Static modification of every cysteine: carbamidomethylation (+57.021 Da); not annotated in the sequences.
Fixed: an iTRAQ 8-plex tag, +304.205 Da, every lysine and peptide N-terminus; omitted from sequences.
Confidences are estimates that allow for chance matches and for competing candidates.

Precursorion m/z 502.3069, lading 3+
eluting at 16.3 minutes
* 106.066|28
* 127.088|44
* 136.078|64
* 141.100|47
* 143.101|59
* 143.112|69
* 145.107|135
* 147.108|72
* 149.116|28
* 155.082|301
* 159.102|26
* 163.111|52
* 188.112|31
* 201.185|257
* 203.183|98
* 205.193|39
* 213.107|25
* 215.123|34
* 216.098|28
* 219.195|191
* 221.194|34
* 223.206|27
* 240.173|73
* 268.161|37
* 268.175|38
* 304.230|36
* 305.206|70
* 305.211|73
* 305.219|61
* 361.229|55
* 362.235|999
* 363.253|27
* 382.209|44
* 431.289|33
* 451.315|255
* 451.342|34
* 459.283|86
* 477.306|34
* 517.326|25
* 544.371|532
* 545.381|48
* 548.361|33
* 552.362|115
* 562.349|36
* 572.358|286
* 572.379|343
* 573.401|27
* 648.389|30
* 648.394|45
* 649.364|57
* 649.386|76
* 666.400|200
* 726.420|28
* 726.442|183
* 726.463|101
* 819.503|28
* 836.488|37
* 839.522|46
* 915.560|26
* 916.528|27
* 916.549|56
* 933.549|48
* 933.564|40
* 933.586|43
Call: GPIPGINTK, probability 0.50; or GPLPGINTK, probability 0.50
Fragment ions under the best match:
127.088: int PG-CO
155.082: int PG
216.098: int NT
268.175: y2-NH3 2+
305.211: cleaved tag
362.235: b1
382.209: int PGIN
431.289: a2
451.315: y1
459.283: b2
544.371: a3
552.362: y2
572.358: y8 2+
572.379: b3
648.394: y3-H2O
649.386: y3-NH3
666.400: y3
726.442: b5
839.522: b6
915.560: y6-H2O
916.549: y6-NH3
933.564: y6

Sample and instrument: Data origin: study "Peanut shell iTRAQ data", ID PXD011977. The sample was obtained from Arachis hypogaea. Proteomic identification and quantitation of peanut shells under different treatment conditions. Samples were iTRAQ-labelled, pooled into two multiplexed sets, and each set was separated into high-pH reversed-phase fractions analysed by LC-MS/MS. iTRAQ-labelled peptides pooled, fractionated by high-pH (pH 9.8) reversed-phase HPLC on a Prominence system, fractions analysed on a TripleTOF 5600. The sample: run type: fraction series; material: shell; extract: high-pH reversed-phase peptide fraction; itraq channels: mixed treatment conditions. Digestion was done with trypsin. The instrument was TripleTOF 5600.